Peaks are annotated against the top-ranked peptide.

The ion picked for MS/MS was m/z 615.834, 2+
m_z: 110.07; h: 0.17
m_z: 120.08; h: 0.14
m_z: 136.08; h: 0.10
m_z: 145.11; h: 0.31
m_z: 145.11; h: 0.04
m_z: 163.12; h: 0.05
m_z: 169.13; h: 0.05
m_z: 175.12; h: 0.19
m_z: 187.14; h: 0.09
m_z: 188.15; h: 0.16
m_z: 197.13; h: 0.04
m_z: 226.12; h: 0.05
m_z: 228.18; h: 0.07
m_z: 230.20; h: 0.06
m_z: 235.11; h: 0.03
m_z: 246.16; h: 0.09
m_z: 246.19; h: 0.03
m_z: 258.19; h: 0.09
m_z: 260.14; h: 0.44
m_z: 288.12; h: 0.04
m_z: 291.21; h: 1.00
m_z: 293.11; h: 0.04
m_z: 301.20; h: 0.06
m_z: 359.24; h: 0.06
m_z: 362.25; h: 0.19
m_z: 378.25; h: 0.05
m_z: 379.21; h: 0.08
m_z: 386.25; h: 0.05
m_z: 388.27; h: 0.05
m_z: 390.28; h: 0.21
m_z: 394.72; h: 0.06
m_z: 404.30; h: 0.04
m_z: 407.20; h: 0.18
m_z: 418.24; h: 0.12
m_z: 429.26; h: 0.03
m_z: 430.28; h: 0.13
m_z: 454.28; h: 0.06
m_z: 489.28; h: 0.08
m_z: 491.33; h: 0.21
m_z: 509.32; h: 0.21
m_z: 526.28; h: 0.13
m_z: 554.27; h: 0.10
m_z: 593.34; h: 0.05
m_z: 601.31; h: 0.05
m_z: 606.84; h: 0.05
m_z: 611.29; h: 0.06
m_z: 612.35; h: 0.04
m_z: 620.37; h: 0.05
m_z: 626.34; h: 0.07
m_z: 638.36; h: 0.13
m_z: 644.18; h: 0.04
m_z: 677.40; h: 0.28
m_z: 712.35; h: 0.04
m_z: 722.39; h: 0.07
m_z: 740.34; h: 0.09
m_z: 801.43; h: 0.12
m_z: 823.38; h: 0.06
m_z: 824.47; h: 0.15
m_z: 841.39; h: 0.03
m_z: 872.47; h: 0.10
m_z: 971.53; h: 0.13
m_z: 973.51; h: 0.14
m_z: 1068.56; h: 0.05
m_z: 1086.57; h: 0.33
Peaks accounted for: 291.21 y(1) +K(itraq4), 390.28 y(2) +V, 491.33 y(3) +T, 677.40 y(5) +GE, 824.47 y(6) +F, 971.53 y(7) +F, 260.14 b(1) +(itraq4)-D, 407.20 b(2) +F, 554.27 b(3) +F, 611.29 b(4) +G, 740.34 b(5) +E, 841.39 b(6) +T, 823.38 b(6)-H2O, 379.21 a(2), 526.28 a(3), 606.84 precursor-H2O²⁺, 288.12 internal GET, 120.08 immonium F, 145.11 tag ion
Proposed sequence: (itraq4)-DFFGETVK(itraq4) (prob. 99%)
Mods: an iTRAQ 4-plex tag on the N-terminus and an iTRAQ 4-plex tag on K8
Elemental formula: C52[13C]6H87N11[15N]2O16
Calculated monoisotopic mass: 1229.6536 Da
Share of listed intensity explained: 49%
Backbone bonds with an ion: 7 of 7
From protein: Glutathione S-transferase kappa 1 (Gstk1, Q9DCM2)
Organism: Mus musculus
Measured neutral mass: 1229.653 Da
Order not fixed by the main ion series: none

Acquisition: The specimen is from Mus musculus. The sample: material: sperm; itraq mix: Cmtm4 knockout and wild type. The proteins underwent trypsin digestion. Mass spectrometer used: Q Exactive.